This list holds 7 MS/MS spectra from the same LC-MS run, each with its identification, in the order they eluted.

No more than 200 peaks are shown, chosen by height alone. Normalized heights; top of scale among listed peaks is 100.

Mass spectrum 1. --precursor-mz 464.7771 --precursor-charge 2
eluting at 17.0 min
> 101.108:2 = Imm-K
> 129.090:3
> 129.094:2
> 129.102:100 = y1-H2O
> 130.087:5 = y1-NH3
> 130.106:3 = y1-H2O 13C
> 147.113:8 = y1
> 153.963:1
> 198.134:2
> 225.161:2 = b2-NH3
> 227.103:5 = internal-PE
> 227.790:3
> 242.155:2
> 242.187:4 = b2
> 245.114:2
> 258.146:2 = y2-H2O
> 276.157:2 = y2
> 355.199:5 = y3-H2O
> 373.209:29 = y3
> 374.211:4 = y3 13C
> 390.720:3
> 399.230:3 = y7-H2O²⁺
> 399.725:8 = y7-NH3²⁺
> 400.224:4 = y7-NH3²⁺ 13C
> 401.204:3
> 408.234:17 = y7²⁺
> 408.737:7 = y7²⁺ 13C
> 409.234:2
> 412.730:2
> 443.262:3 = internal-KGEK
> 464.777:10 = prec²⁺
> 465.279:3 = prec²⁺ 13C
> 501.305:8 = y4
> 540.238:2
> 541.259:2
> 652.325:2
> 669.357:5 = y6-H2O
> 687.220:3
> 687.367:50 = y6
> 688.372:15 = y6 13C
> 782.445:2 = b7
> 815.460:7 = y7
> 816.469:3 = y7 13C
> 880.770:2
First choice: LKGEKPEK, probability 99%
Elemental formula: C41H73N11O13
Monoisotopic mass: 927.5389 Da
Bonds covered: 6 of 7
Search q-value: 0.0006
Observed mass: 927.540 Da

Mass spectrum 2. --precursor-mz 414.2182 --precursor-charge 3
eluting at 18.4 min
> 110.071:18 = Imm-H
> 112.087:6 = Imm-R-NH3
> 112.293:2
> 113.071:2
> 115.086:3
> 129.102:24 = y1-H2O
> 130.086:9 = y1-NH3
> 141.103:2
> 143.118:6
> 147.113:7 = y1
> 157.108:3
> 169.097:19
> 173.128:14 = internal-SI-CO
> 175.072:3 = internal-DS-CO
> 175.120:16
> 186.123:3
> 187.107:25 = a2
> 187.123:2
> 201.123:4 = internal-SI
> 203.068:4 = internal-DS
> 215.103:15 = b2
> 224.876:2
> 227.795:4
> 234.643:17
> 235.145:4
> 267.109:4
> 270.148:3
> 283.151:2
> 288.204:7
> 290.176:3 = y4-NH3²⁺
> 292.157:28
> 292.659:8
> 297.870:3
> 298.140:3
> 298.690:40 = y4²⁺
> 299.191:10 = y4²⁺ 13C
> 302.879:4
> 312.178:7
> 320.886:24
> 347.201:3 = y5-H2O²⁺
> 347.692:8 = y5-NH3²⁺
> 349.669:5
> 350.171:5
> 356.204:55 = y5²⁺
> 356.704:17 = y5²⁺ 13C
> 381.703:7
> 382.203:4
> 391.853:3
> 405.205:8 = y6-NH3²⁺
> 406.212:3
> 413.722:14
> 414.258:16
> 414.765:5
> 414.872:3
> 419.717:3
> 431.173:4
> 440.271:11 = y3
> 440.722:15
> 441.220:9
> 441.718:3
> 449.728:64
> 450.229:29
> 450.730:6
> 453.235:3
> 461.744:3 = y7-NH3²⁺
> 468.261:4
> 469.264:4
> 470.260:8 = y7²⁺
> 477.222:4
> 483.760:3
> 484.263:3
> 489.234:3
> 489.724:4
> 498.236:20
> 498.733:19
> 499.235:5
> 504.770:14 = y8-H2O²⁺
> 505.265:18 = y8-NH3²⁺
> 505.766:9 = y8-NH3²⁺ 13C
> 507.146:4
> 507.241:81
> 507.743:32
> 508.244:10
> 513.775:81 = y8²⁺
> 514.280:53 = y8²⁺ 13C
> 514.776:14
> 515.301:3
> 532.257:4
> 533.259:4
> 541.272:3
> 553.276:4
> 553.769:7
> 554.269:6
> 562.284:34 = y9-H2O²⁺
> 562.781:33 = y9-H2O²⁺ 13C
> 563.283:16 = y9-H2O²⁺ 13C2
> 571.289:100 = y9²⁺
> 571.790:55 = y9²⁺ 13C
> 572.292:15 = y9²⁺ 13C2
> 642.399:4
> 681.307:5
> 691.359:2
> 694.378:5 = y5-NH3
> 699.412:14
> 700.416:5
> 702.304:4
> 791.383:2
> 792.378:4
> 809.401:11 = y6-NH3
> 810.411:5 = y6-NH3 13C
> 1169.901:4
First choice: VDSIDDRHRK, probability 99%
Elemental formula: C50H85N19O18
Monoisotopic mass: 1239.6320 Da
Bonds covered: 7 of 9
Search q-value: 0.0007
Observed mass: 1239.633 Da

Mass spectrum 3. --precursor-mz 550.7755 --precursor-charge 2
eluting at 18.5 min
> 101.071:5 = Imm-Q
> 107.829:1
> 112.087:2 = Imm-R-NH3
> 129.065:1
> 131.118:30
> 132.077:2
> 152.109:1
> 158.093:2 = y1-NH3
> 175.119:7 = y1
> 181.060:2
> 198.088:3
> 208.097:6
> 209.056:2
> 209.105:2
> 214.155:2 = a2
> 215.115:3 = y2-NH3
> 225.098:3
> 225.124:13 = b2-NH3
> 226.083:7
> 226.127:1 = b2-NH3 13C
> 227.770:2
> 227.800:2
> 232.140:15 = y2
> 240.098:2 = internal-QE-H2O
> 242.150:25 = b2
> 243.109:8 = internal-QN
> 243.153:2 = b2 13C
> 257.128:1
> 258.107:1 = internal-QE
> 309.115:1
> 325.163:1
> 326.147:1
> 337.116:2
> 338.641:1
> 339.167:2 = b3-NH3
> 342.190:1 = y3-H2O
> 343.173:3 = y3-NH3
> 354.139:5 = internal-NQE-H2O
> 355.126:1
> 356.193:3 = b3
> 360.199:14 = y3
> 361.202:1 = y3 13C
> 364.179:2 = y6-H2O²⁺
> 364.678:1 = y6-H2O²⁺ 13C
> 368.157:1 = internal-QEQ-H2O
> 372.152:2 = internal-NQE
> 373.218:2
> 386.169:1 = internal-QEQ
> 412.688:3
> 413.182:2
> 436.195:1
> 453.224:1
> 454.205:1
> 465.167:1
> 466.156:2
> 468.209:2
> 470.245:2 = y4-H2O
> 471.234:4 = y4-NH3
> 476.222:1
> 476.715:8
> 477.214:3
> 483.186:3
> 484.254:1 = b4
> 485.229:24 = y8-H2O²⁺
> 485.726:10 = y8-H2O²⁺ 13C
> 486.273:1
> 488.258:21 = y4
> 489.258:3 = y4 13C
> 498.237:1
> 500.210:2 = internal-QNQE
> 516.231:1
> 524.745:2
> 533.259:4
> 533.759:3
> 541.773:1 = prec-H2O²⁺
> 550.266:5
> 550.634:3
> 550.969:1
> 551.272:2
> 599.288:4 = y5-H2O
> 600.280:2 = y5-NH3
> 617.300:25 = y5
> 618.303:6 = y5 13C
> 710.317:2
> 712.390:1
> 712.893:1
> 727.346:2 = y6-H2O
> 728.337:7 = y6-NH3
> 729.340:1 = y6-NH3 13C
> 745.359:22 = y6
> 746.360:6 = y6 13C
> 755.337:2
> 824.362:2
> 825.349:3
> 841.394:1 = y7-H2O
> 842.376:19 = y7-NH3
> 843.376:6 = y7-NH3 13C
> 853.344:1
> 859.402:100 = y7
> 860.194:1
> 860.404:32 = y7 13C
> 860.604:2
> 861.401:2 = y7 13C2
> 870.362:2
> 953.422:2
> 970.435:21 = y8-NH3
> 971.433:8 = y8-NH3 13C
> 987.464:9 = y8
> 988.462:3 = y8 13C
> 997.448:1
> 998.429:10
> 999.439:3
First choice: IQNQEQQGR, probability 99%
Elemental formula: C43H73N17O17
Monoisotopic mass: 1099.5370 Da
Bonds covered: 8 of 8
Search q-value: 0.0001
Observed mass: 1099.536 Da

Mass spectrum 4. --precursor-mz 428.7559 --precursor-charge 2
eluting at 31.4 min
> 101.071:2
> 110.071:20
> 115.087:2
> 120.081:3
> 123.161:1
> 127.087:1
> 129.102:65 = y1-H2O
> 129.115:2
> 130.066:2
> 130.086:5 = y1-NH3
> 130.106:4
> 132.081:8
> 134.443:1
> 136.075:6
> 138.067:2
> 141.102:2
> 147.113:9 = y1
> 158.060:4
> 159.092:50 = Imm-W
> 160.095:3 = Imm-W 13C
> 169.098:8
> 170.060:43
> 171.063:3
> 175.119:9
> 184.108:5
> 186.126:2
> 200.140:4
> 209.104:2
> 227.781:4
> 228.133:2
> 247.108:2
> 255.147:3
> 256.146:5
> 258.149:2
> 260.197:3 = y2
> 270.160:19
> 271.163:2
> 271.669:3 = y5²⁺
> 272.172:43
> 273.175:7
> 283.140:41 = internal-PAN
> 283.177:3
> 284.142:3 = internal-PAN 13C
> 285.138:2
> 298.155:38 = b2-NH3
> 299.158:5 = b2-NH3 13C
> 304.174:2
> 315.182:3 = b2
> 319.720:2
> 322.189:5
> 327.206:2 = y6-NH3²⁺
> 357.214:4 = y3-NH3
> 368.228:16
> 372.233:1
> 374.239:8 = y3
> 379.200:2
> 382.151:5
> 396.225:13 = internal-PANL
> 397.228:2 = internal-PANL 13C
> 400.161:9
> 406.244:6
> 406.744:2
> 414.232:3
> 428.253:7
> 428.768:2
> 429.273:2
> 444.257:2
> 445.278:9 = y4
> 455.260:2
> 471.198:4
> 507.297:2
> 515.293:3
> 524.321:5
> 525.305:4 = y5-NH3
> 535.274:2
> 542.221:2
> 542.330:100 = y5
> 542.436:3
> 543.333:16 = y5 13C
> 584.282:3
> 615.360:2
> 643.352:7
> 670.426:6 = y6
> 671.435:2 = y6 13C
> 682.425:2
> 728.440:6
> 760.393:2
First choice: WKPANLK, probability 99%
Elemental formula: C41H65N11O9
Monoisotopic mass: 855.4967 Da
Bonds covered: 6 of 6
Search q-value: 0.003
Observed mass: 855.497 Da

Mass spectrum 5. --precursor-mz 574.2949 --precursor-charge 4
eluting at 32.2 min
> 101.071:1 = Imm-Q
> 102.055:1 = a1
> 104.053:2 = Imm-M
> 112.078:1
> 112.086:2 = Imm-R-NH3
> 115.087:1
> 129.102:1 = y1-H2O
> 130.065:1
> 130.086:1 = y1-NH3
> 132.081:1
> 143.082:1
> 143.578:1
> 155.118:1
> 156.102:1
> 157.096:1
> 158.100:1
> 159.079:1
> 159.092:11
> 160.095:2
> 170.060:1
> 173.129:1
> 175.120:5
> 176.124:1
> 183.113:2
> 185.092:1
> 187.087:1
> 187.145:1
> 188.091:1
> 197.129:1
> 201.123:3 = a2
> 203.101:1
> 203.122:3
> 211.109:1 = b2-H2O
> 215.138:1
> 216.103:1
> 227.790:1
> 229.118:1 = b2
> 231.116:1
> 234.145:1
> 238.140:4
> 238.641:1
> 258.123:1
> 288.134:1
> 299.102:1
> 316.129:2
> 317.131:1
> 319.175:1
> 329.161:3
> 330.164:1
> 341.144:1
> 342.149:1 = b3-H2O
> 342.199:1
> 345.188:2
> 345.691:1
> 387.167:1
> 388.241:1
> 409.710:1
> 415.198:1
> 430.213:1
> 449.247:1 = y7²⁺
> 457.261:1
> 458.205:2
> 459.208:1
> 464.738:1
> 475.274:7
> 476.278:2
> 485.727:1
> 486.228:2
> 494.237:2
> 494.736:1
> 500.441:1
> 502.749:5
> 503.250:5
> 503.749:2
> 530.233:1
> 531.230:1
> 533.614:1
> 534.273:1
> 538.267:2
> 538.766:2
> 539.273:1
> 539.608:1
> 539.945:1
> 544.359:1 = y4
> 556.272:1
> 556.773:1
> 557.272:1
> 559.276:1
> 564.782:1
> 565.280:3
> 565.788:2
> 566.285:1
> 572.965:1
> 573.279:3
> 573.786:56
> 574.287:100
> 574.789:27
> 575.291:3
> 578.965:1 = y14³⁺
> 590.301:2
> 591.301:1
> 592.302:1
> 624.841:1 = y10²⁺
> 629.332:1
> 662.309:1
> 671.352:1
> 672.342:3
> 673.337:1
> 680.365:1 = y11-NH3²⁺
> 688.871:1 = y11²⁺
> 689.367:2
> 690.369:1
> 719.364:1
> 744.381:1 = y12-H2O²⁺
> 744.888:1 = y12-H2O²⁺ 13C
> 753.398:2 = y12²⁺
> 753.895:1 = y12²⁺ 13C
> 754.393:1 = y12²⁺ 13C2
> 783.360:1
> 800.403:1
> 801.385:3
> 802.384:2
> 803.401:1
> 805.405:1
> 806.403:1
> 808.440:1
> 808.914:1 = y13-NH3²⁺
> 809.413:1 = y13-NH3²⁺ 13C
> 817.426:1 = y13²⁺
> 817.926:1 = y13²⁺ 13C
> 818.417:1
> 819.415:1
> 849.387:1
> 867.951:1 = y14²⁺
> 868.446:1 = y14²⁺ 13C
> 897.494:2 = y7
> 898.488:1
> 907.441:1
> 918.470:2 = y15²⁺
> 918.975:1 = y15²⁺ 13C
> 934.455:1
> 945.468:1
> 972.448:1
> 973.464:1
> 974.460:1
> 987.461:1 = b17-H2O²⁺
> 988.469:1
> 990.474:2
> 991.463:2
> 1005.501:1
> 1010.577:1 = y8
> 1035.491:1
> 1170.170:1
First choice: EVMVTTQEQTHISHEQIRK, probability 99%
Elemental formula: C96H160N30O33S
Monoisotopic mass: 2293.1485 Da
Bonds covered: 10 of 18
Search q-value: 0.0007
Observed mass: 2293.150 Da
Further peaks fit a co-eluting peptide: AAWEVDSGRR/2 at m/z 573.79, with b2 (143.082), y1 (175.120), b3 (329.161), y3 (388.241), b4 (458.205), y4 (475.274), b5 (557.272), y5 (590.301), y6 (689.367), y7 (818.417), b9 (972.448)

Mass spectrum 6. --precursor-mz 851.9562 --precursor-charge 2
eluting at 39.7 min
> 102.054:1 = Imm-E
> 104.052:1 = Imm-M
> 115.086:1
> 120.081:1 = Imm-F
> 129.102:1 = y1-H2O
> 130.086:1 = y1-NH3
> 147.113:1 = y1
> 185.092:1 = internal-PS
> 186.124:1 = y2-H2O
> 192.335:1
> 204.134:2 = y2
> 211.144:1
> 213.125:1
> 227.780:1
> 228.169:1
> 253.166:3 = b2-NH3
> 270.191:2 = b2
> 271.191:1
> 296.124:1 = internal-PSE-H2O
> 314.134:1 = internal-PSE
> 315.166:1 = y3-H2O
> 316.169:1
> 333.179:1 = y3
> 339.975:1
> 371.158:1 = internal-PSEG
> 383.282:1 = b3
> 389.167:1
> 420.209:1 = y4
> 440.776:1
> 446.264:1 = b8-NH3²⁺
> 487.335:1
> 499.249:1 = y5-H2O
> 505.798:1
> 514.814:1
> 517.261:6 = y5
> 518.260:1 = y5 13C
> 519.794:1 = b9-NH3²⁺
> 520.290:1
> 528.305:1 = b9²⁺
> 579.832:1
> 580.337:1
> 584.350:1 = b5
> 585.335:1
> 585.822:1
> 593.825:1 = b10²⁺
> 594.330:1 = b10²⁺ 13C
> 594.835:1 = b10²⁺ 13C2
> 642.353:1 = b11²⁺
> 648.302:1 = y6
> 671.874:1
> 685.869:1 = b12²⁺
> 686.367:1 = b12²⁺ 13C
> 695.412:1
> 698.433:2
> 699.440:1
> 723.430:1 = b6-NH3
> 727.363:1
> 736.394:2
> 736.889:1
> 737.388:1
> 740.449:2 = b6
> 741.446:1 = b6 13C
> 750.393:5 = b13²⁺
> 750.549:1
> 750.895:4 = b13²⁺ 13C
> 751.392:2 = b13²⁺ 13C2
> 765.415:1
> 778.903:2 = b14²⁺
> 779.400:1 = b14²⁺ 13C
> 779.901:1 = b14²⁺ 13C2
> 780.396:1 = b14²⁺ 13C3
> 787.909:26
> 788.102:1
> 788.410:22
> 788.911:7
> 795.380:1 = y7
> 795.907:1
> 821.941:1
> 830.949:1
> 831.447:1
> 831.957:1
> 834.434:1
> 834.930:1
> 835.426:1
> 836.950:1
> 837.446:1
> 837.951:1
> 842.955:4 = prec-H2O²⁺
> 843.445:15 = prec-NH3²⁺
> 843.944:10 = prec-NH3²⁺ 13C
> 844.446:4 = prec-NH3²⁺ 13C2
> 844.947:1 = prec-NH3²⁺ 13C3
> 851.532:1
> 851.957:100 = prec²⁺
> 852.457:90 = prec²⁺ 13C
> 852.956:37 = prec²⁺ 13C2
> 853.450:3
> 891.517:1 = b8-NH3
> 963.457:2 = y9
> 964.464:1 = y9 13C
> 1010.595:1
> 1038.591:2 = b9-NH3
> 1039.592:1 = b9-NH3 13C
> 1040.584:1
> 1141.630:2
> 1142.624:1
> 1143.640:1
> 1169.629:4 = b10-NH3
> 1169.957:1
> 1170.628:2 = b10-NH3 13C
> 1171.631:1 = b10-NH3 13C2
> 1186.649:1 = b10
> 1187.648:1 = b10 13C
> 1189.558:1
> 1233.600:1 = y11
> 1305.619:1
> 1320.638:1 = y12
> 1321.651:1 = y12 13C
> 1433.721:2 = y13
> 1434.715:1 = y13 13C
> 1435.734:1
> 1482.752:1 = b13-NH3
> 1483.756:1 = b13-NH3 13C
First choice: LRISNRPAFMPSEGK, probability 99%
Elemental formula: C74H123N23O21S
Monoisotopic mass: 1701.8985 Da
Bonds covered: 12 of 14
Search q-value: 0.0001
Observed mass: 1701.898 Da

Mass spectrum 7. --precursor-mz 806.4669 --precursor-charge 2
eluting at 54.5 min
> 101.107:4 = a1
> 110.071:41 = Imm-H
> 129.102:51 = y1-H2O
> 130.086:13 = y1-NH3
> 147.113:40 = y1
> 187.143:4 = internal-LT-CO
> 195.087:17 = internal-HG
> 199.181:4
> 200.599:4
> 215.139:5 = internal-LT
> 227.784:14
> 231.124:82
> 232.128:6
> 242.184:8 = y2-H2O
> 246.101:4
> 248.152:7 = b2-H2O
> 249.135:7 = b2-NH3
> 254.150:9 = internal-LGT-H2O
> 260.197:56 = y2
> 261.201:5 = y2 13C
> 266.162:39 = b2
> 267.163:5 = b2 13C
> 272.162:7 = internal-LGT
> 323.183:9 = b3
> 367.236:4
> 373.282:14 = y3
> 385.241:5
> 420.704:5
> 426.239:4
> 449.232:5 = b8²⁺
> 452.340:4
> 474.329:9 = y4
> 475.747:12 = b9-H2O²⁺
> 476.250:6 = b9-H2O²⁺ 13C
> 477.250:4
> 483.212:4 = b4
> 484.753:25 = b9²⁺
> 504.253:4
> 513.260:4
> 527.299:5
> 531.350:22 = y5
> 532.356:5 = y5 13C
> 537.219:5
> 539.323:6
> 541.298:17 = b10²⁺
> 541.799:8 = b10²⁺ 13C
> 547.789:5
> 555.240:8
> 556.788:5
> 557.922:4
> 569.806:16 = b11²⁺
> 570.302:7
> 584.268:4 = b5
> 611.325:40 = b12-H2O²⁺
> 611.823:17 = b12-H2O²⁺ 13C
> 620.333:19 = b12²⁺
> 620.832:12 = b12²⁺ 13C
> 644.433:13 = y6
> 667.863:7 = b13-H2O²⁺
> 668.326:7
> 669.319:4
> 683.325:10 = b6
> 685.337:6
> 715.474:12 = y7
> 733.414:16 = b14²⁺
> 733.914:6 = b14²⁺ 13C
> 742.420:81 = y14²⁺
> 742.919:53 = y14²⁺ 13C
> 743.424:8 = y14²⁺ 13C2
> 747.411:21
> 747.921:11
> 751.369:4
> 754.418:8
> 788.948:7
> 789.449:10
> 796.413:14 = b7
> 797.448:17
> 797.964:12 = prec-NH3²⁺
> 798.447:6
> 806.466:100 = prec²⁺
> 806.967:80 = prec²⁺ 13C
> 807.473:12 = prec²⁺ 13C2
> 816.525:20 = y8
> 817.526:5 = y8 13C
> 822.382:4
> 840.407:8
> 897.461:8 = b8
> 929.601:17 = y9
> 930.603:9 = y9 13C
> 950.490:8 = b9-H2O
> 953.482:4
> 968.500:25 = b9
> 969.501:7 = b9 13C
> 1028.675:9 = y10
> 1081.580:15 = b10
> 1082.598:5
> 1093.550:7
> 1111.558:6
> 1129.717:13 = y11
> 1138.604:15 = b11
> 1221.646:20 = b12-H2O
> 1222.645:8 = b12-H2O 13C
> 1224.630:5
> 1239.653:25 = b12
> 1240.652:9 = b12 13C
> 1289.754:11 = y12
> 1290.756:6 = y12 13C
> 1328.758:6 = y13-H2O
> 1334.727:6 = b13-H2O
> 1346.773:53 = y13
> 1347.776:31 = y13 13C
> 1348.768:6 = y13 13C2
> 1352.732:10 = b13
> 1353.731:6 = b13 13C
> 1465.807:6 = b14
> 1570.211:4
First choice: KHGC[Carbamidomethyl]TVLTALGTILK, probability 99%
Elemental formula: C71H126N20O20S
Monoisotopic mass: 1610.9178 Da
Bonds covered: 14 of 14
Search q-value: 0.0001
Observed mass: 1610.919 Da

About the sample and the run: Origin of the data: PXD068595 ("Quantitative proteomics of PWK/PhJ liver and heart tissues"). The sample material stems from Mus musculus. The protease used was trypsin. Tandem mass spectra were obtained on Orbitrap Exploris 480 by means of HCD fragmentation.